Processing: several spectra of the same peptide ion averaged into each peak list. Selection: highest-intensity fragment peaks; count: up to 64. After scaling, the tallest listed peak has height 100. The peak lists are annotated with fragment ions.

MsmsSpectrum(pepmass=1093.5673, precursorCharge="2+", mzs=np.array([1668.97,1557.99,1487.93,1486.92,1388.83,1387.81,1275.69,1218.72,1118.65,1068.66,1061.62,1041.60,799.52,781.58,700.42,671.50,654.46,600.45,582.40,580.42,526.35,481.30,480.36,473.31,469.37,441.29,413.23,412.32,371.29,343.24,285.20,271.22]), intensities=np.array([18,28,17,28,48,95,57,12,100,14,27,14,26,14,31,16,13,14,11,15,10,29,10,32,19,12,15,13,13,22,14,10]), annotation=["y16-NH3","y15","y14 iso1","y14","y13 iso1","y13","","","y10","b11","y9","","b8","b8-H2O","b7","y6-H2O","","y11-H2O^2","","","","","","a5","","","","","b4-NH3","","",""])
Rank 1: MAQGIQAVLGVGGEWLNDLSK (probable)
PTMs: none; Calculated monoisotopic mass: 2185.1201 Da; Matched intensity: 65%

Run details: The sample under study is from Zea mays. Precursors were fragmented using HCD. Low-resolution MS/MS; allow 0.5 m/z on fragment masses.